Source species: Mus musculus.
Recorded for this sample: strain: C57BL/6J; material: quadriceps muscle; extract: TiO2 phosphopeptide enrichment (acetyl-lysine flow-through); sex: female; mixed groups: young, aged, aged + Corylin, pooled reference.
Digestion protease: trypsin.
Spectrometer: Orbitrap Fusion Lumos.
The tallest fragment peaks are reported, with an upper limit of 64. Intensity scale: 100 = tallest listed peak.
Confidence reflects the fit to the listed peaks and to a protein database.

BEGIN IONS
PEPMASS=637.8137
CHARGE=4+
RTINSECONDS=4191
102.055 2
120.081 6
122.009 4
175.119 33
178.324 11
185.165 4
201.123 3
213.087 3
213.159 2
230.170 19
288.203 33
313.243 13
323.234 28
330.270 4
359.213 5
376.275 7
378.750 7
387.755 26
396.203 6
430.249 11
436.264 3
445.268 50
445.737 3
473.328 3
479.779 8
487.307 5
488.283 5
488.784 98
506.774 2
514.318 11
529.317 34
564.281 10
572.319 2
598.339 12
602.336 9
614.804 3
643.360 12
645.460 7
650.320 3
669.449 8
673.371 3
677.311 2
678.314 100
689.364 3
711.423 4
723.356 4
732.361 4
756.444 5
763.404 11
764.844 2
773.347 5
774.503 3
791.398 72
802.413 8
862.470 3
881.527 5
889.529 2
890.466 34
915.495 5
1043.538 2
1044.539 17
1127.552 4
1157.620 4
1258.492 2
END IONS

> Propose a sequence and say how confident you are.
[+229.1629]-EAVC[+45.9877]IVLSDDTC[+47.9847]SDEK[+229.1629]IR (prob. 0.90)

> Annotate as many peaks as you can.
102.055: imm(E)
175.119: y1
185.165: internal-IV-CO
201.123: internal-LS
213.159: internal-IV
230.170: intact tag
288.203: y2
323.234: y3++
359.213: b1
378.750: y4-H2O++
387.755: y4++
430.249: b2
436.264: y5-H2O++
445.268: y5++
479.779: y6-H2O++
487.307: internal-EK[+229.1629]
488.784: y6++
529.317: b3
564.281: y7++
602.336: internal-DEK[+229.1629]
614.804: y8++
645.460: y3
650.320: a4
678.314: b4
689.364: internal-SDEK[+229.1629]
763.404: a5
773.347: y11++
774.503: y4
791.398: b5
862.470: a6
889.529: y5
890.466: b6
1127.552: y7

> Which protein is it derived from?
Transitional endoplasmic reticulum ATPase (Vcp, Q01853), residues 66 to 83.

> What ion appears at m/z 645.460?
m/z 645.460 is labelled y3, which refers to the last 3 residues (KIR), charge 1+.

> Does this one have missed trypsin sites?
1, C-terminal to K16.

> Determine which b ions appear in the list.
b1, b2, b3, b4, b5 and b6.